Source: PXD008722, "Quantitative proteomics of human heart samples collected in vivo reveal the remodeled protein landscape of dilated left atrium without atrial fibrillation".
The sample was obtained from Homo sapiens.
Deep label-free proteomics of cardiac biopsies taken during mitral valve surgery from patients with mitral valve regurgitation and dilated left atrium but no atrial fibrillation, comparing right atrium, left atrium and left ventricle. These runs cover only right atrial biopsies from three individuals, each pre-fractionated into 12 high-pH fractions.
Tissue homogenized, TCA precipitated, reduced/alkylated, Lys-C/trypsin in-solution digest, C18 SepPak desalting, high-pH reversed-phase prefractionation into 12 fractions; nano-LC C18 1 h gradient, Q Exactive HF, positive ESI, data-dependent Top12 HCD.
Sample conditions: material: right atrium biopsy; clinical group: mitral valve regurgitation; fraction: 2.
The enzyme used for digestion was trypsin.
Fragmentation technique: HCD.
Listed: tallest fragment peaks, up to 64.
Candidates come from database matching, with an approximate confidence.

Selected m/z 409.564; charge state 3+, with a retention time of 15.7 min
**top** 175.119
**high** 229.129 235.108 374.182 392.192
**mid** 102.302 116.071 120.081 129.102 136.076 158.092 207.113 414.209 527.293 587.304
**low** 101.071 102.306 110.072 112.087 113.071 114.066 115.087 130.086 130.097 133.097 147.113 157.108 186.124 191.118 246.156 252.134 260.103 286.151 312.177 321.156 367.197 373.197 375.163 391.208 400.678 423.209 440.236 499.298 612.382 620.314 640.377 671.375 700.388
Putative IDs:
#1 ERQILFQHR	99%
Chemical formula: C54H87N19O14
Bonds covered: 7 of 8
Protein match: E3 UFM1-protein ligase 1 (UFL1, O94874)
Location: 661-669
Observed mass: 1225.670 Da
Residues the ladder does not order: E1-R2
Matched peaks:
101.07: imm(Q)
110.07: imm(H)
112.09: imm(R-17)
120.08: imm(F)
157.11: y1-18
158.09: y1-17
175.12: y1
286.15: b2
312.18: y2
414.21: b3
423.21: y3-17
440.24: y3
499.30: a4
527.29: b4
587.30: y4
612.38: a5
640.38: b5
700.39: y5